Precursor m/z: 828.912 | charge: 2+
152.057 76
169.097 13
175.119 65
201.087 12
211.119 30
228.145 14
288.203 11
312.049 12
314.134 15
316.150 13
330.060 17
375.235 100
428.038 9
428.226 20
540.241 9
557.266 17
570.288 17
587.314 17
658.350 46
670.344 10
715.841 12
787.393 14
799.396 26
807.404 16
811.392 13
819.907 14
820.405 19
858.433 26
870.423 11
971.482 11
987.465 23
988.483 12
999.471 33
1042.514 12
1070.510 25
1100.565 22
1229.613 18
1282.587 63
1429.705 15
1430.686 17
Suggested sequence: ARAEELEAEAPDTVR (99%)
Molecular formula: C68H113N21O27
Matched intensity: 77%
Bond coverage: 10 of 14
From protein: Co-chaperone DjlA N-terminal domain-containing protein (SPO1309, Q5LTV3)
Location: 68-82
Protein's organism: Ruegeria pomeroyi
Measured neutral mass: 1655.809 Da
Peak assignments: 175.119 y1 +R, 375.235 y3 +TV, 587.314 y5 +PD, 658.350 y6 +A, 787.393 y7 +E, 858.433 y8 +A, 987.465 y9 +E, 1100.565 y10 +L, 1229.613 y11 +E, 228.145 b2 +AR, 428.226 b4 +AE, 557.266 b5 +E, 670.344 b6 +L, 799.396 b7 +E, 870.423 b8 +A, 999.471 b9 +E, 1070.510 b10 +A, 1282.587 b12 +PD, 570.288 y5-17, 211.119 b2-17, 540.241 b5-17, 971.482 a9, 1042.514 a10, 819.907 p-18^2, 820.405 p-17^2, 169.097 internal AP, 201.087 internal AE, 314.134 internal PDT, 316.150 internal DTV

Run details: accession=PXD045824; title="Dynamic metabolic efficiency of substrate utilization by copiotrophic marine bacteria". The study covers Alteromonas macleodii and Ruegeria pomeroyi DSS-3. Recorded for this sample: strain: DSS-3; material: cells; medium: glucose + acetate. Cleavage enzyme: trypsin. MS instrument: Orbitrap Fusion.